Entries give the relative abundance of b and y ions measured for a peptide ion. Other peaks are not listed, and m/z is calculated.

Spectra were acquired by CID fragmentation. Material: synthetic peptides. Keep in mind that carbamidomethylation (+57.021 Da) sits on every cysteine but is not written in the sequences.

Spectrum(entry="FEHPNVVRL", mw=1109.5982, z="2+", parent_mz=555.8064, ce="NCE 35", peaks=[(277.118,3,"b2"),(288.203,2,"y2"),(349.221,8,"y6^2"),(387.271,5,"y3"),(414.177,45,"b3"),(417.751,84,"y7^2"),(482.272,6,"y8^2"),(486.340,3,"y4"),(490.259,15,"b8^2"),(511.230,2,"b4"),(600.383,7,"y5"),(697.436,100,"y6"),(724.341,2,"b6"),(823.410,3,"b7"),(834.494,10,"y7")])

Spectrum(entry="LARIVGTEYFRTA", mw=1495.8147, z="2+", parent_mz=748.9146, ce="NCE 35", peaks=[(341.230,18,"b3"),(347.204,4,"y3"),(454.314,5,"b4"),(472.727,1,"y8^2"),(494.272,8,"y4"),(502.282,3,"b9^2"),(522.261,3,"y9^2"),(553.382,19,"b5"),(575.816,4,"b10^2"),(578.803,4,"y10^2"),(610.404,8,"b6"),(653.867,100,"b11^2"),(656.854,12,"y11^2"),(657.336,62,"y5"),(692.373,16,"y12^2"),(704.391,43,"b12^2"),(711.451,10,"b7"),(786.378,8,"y6"),(840.494,61,"b8"),(887.426,10,"y7"),(944.447,61,"y8"),(1003.557,32,"b9"),(1043.516,48,"y9"),(1150.625,23,"b10"),(1156.600,42,"y10")])

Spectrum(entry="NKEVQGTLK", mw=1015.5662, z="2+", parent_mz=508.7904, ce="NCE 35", peaks=[(147.113,2,"y1"),(209.637,15,"y4^2"),(243.145,18,"b2"),(260.197,3,"y2"),(361.245,3,"y3"),(372.188,20,"b3"),(387.721,2,"y7^2"),(418.266,14,"y4"),(451.769,25,"y8^2"),(471.256,12,"b4"),(546.325,16,"y5"),(599.315,4,"b5"),(645.393,56,"y6"),(757.384,6,"b7"),(774.436,100,"y7"),(870.468,9,"b8")])

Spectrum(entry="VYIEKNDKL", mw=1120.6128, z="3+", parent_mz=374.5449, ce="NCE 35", peaks=[(260.197,1,"y2"),(263.139,20,"b2"),(309.184,2,"y5^2"),(317.184,2,"b5^2"),(430.248,100,"y7^2"),(495.766,2,"b8^2"),(505.266,6,"b4"),(511.779,39,"y8^2"),(617.362,1,"y5"),(746.404,1,"y6")])